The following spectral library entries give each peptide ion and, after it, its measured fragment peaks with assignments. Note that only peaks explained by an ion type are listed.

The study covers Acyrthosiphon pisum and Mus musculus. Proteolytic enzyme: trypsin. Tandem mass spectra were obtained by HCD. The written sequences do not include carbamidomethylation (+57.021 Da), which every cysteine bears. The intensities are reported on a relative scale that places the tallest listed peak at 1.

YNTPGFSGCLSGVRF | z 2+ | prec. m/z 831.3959
120.081 [1.000](imm. F) 133.043 [0.086](imm. C(cam)) 136.076 [0.598](imm. Y) 261.088 [0.111](b2-NH3) 278.114 [0.314](b2) 565.310 [0.112](y5) 642.314 [0.193](y12^2+) 678.393 [0.082](y6)
895.446 [0.268](y8) 982.477 [0.488](y9) 1129.546 [0.221](y10) 1186.568 [0.413](y11) 1283.621 [0.840](y12)
How sure: probable